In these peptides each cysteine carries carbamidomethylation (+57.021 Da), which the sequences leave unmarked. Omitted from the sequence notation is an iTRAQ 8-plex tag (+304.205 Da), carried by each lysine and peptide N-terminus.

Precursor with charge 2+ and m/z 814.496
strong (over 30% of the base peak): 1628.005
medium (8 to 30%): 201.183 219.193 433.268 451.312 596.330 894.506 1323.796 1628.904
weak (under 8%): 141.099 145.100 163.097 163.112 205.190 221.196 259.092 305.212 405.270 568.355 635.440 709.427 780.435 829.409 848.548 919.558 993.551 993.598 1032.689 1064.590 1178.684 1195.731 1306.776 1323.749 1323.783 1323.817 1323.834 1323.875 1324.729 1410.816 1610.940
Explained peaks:
mz,ion
451.312,y1 +K
635.440,y3 +AL
848.548,y5 +NV
1032.689,y7 +LA
1195.731,y8 +Y
433.268,b1 +Q
596.330,b2 +Y
709.427,b3 +L
894.506,b5 +AN
993.551,b6 +V
1064.590,b7 +A
405.270,a1
305.212,tag ion
Best candidate: QYLANVALK
Match confidence: confident
Alternatives: none

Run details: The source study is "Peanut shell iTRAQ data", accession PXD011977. Sample organism: Arachis hypogaea. The sample: run type: fraction series; material: shell; extract: high-pH reversed-phase peptide fraction; itraq channels: mixed treatment conditions. Enzymatic digestion was performed using trypsin. What were the spectra measured on? TripleTOF 5600.